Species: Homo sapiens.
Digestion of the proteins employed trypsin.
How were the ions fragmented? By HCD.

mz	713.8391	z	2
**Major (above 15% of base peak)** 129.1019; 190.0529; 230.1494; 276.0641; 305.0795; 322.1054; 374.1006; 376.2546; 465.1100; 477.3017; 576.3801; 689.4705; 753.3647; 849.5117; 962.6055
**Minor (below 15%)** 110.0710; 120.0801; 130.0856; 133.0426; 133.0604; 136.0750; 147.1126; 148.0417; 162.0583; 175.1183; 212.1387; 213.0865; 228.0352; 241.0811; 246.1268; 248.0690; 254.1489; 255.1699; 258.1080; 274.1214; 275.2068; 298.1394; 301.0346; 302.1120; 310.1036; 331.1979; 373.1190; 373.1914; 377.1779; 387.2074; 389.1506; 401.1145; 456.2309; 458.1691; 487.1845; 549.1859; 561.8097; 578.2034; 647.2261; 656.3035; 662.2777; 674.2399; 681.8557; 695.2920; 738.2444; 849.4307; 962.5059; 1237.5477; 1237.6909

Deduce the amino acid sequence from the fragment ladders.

The uncharged mass of the precursor at m/z 713.8391 (2+) is 1425.664 Da.

y series (read from the C-terminus; start 19.018, water plus a proton):
y1 147.1126: +128.0948 = K
y2 275.2068: +128.0942 = K
y3 376.2546: +101.0478 = T
y4 477.3017: +101.0471 = T
How far from the last y ion to MH+? 949.37 = a stretch that the mass alone does not identify

b-ion ladder, read starting at the N-terminus, from a single proton (1.007):
b1 190.0529: +189.0456 = M(+15.99) with the terminal +42.01
b2 305.0795: +115.0266 = D
b3 465.1100: +160.0305 = C(+57.02)

The complement of y 477.3017 lies 485.27 from b 465.1100: a stretch that the mass alone does not identify

Combined: [Acetyl]-M[Oxidation]DC[Carbamidomethyl][gap 485.27]TTKK. These steps give only the mass of each gap.

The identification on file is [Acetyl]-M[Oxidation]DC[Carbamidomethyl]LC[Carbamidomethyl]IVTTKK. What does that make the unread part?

LC[Carbamidomethyl]IV accounts for the 485.27 gap (calc. 485.267).
The whole peptide comes to 1425.667 Da, against 1425.664 measured.

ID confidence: very strong
Matched peaks: b1 = 190.0529 | y4 = 477.3017 | y1-H2O = 129.1019 | b3 = 465.1100 | b2 = 305.0795 | y3 = 376.2546 | y2 = 275.2068 | y1 = 147.1126 | a1 = 162.0583 | C(cam) immonium = 133.0426 | int. DC[Carbamidomethyl]L = 389.1506 | int. C[Carbamidomethyl]IV = 373.1914 | b3-CH4SO = 401.1145 | b2-CH4SO = 241.0811 | y1-NH3 = 130.0856 | int. LC[Carbamidomethyl]I = 387.2074 | int. TTK = 331.1979